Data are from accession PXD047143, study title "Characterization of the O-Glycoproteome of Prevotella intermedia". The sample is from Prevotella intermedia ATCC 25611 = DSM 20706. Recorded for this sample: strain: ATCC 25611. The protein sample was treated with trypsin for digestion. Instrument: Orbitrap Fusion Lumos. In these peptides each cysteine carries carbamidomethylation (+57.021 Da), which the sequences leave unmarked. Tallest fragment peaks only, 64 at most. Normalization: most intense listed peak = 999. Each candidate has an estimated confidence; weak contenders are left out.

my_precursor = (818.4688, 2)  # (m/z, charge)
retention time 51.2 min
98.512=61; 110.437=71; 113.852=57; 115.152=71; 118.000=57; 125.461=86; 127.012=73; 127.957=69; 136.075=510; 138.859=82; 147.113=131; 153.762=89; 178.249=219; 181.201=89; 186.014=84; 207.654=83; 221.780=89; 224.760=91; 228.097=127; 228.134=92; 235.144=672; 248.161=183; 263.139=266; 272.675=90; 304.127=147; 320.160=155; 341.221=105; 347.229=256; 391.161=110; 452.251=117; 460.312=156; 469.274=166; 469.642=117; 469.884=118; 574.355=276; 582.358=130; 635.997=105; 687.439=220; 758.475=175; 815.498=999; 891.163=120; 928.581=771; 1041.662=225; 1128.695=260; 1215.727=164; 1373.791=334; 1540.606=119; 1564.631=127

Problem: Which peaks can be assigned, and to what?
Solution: 147.113 = y1 +K | 248.161 = y2 +T | 347.229 = y3 +V | 460.312 = y4 +I | 574.355 = y5 +N | 687.439 = y6 +I | 758.475 = y7 +A | 815.498 = y8 +G | 928.581 = y9 +L | 1041.662 = y10 +L | 1128.695 = y11 +S | 1215.727 = y12 +S | 1373.791 = y14 +GT | 263.139 = b2 +VY | 320.160 = b3 +G | 235.144 = a2 | 228.134 = internal IN | 136.075 = Imm-Y

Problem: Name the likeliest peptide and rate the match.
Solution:
* VYGTSSLLGAINIVTK | near certain, 99%

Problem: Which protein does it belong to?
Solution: TonB-dependent receptor (CTM46_04845, A0A2D3LKE4), residues 182 to 197 (shared; other genes: 13).

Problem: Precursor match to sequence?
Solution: The theoretical value, m/z 818.4694, yields a relative error of -0.8 ppm.

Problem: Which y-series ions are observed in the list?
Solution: y1, y2, y3, y4, y5, y6, y7, y8, y9, y10, y11, y12 and y14.

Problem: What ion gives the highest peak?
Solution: m/z 815.498 is due to y8, that is, the last 8 residues (GAINIVTK), charge 1+.